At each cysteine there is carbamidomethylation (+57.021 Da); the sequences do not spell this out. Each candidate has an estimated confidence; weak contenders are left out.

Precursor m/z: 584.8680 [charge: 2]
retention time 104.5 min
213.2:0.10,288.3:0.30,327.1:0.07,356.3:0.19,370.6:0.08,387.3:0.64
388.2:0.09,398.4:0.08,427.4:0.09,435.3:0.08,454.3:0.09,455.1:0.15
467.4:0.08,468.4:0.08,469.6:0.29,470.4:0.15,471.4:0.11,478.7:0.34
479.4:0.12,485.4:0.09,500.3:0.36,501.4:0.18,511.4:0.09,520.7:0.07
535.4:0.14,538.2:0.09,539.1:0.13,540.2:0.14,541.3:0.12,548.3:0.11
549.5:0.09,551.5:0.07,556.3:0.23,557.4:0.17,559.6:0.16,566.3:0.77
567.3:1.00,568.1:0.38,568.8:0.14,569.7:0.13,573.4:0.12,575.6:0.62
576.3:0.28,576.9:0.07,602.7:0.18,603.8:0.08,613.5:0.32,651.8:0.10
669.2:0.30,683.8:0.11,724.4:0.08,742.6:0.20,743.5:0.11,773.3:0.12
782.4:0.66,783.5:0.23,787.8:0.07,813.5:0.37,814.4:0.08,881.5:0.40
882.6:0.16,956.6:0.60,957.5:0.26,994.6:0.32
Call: VLE[+14.0157]AELLVLR, 90%
Modified residues: methylation on E3 | Chemical formula: C54H97N13O15 | Precursor mass error: -1.1 ppm | Intensity explained: 52% | Backbone bonds with an ion: 9 of 9 | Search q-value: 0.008 | Protein match: Neurofilament light polypeptide (Nefl, P08551) | Organism: Mus musculus | Order taken from the database: none
Marked peaks:
b(2) 213.2
y(2) 288.3
b(3) 356.3
y(3) 387.3
y(3) 13C 388.2
b(4) 427.4
y(8)++ 478.7
y(4) 500.3
y(9)++ 535.4
b(5) 556.3
precursor-H2O++ 575.6
y(5) 613.5
b(6) 669.2
y(6) 742.6
y(6) 13C 743.5
b(7) 782.4
b(7) 13C 783.5
y(7) 813.5
y(7) 13C 814.4
b(8) 881.5
b(8) 13C 882.6
y(8) 956.6
y(8) 13C 957.5
b(9) 994.6

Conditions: Taxonomy: Mus musculus. Recorded for this sample: material: brain HA immunoprecipitate, HA-MOP gel band; genotype: HA-MOP knock-in (HA-tagged Oprm1); treatment: morphine; dose: 30 mg/kg i.p; time: 30 min; extract: anti-HA immunoprecipitation, in-gel tryptic digest. The peptides result from digestion with trypsin. Instrument and fragmentation method: LTQ Orbitrap Velos, CID. Fragments were measured at unit resolution, so match them within 0.5 m/z.